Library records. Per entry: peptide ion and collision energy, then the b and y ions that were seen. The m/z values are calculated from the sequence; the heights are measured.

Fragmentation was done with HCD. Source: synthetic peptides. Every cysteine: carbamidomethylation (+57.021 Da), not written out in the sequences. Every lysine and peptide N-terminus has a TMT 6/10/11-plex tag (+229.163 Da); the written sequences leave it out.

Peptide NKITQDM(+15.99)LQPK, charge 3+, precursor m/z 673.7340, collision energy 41
237.168 ... 4.0 [y2^2];
344.213 ... 7.0 [b1];
351.239 ... 12.0 [b2^2];
376.276 ... 21.0 [y1];
407.781 ... 10.0 [b3^2];
458.305 ... 11.0 [b4^2];
473.328 ... 100.0 [y2];
522.334 ... 10.0 [b5^2];
579.848 ... 93.0 [b6^2];
601.387 ... 6.0 [y3];
653.365 ... 8.0 [b7^2];
701.471 ... 7.0 [b2];
709.908 ... 2.0 [b8^2];
714.471 ... 5.0 [y4];
814.555 ... 4.0 [b3];
861.507 ... 1.0 [y5];
915.603 ... 3.0 [b4];
1043.661 ... 2.0 [b5];
1158.688 ... 9.0 [b6]

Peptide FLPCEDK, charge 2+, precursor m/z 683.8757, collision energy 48
376.276 ... 43.0 [y1];
377.239 ... 100.0 [b1];
490.323 ... 18.0 [b2];
491.303 ... 10.0 [y2];
620.345 ... 7.0 [y3];
780.376 ... 7.0 [y4];
877.429 ... 11.0 [y5];
990.513 ... 2.0 [y6];
991.476 ... 1.0 [b6]

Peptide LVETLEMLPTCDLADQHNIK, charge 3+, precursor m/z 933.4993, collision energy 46
343.254 ... 99.0 [b1];
370.734 ... 5.0 [y4^2];
376.276 ... 81.0 [y1];
442.323 ... 55.0 [b2];
489.360 ... 34.0 [y2];
571.365 ... 81.0 [b3];
603.403 ... 45.0 [y3];
672.413 ... 100.0 [b4];
740.462 ... 12.0 [y4];
785.497 ... 53.0 [b5];
868.520 ... 2.0 [y5];
914.540 ... 93.0 [b6];
1045.580 ... 17.0 [b7];
1158.664 ... 3.0 [b8]

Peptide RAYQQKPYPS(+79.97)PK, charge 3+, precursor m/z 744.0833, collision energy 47
376.276 ... 42.0 [y1];
386.271 ... 26.0 [b1];
457.308 ... 6.0 [b2];
473.328 ... 100.0 [y2];
617.377 ... 22.0 [b6^2];
620.372 ... 11.0 [b3];
665.903 ... 7.0 [b7^2];
747.435 ... 9.0 [b8^2];
748.430 ... 17.0 [b4];
876.489 ... 29.0 [b5]

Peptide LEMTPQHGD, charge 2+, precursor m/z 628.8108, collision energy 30
328.125 ... 97.0 [y3];
343.254 ... 7.0 [b1];
456.184 ... 2.0 [y4];
472.297 ... 14.0 [b2];
533.781 ... 39.0 [b7^2];
553.237 ... 23.0 [y5];
562.292 ... 37.0 [b8^2];
603.337 ... 20.0 [b3];
704.385 ... 78.0 [b4];
801.438 ... 3.0 [b5];
929.496 ... 100.0 [b6]

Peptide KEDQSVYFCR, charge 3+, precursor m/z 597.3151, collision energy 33
175.119 ... 12.0 [y1];
294.218 ... 3.0 [b1^2];
335.150 ... 2.0 [y2];
358.739 ... 9.0 [b2^2];
416.252 ... 100.0 [b3^2];
480.282 ... 9.0 [b4^2];
482.218 ... 3.0 [y3];
523.798 ... 15.0 [b5^2];
573.332 ... 30.0 [b6^2];
645.281 ... 8.0 [y4];
654.864 ... 34.0 [b7^2];
728.398 ... 14.0 [b8^2];
744.350 ... 4.0 [y5];
808.413 ... 11.0 [b9^2];
831.382 ... 7.0 [y6];
959.440 ... 21.0 [y7];
1074.467 ... 3.0 [y8];
1203.510 ... 1.0 [y9]

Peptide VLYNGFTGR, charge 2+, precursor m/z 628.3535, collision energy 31
175.119 ... 27.0 [y1];
232.140 ... 8.0 [y2];
329.239 ... 49.0 [b1];
442.323 ... 34.0 [b2];
480.257 ... 3.0 [y4];
537.278 ... 14.0 [y5];
605.386 ... 23.0 [b3];
651.321 ... 17.0 [y6];
719.429 ... 16.0 [b4];
776.450 ... 45.0 [b5];
814.384 ... 50.0 [y7];
923.519 ... 34.0 [b6];
927.468 ... 100.0 [y8];
1024.567 ... 20.0 [b7];
1081.588 ... 23.0 [b8]